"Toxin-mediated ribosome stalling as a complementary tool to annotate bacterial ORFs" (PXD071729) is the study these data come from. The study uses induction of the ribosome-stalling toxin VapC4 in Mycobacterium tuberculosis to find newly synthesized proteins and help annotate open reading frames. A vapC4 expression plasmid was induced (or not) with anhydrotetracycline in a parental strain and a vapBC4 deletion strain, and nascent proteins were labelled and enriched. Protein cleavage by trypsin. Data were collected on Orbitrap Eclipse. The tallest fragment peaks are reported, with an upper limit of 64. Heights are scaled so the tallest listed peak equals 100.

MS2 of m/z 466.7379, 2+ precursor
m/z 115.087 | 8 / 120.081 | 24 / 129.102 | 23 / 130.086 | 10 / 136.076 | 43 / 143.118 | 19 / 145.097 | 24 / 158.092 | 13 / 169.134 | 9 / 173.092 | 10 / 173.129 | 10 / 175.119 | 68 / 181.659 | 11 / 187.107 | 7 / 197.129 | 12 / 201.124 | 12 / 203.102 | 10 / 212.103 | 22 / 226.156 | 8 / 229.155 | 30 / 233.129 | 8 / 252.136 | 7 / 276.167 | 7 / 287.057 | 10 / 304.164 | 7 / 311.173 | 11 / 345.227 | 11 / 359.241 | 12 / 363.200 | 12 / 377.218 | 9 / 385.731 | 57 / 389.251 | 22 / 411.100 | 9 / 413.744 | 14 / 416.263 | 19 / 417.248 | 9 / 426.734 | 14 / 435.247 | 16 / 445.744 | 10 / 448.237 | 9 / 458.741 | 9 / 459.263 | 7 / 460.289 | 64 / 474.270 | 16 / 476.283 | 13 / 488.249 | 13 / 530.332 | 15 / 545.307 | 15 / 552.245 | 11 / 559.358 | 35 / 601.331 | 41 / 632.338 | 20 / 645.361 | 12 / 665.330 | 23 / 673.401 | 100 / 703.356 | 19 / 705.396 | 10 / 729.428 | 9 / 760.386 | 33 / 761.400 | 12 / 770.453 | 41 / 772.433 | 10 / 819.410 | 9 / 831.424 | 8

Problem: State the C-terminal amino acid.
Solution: That is arginine (R).

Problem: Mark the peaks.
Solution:
mz,ion
175.119,y1 +R
304.164,y2 +E
417.248,y3 +L
530.332,y4 +L
645.361,y5 +D
760.386,y6 +D
831.424,y7 +A
173.092,b2 +TA
158.092,y1-NH3
145.097,a2

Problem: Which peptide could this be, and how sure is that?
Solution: TADDLLER
Match probability: 0.99
Not ruled out: -
Probably co-isolated: YPNVAITR (2+), giving y2 276.167, y3 389.251, y4 460.289, y5 559.358, y6 673.401, y7 770.453